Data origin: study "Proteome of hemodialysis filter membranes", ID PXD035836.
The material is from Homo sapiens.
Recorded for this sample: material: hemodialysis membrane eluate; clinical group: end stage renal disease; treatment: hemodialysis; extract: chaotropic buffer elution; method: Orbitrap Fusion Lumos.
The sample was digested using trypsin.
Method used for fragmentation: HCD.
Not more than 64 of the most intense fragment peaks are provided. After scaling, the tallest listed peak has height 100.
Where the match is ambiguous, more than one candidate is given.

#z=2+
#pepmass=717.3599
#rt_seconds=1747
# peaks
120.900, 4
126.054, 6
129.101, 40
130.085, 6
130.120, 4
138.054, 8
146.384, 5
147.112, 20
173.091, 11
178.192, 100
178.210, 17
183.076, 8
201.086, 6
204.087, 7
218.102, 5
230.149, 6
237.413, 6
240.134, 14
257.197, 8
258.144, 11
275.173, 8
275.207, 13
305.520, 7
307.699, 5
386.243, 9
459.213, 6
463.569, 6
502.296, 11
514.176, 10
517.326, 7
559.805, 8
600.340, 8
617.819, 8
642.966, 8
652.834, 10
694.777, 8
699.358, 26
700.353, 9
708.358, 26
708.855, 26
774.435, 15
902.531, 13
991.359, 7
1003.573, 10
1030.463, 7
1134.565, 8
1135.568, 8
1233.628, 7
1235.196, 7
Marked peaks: [(147.112, "y1 +K"), (275.207, "y2 +K"), (517.326, "y4 +IE"), (774.435, "y6 +EQ"), (902.531, "y7 +K"), (1003.573, "y8 +T"), (502.296, "y8 2+"), (559.805, "y9 2+ +D"), (1233.628, "y10 +D"), (652.834, "y11 2+ +A"), (201.086, "b2 +EA"), (1030.463, "b9"), (129.101, "y1-H2O"), (130.085, "y1-NH3"), (257.197, "y2-H2O"), (386.243, "y3-H2O"), (183.076, "b2-H2O"), (514.176, "b5-H2O"), (173.091, "a2"), (708.358, "p-H2O 2+"), (708.855, "p-NH3 2+")]
Possible sequences: {"EADDTKEQIEKK": 0.99}
Modified residues: none | Molecular formula: C59H100N16O25 | Calculated monoisotopic mass: 1432.7046 Da | From protein: Spectrin alpha chain, erythrocytic 1 (SPTA1, P02549) | Residues whose order the peaks leave open: E7-Q8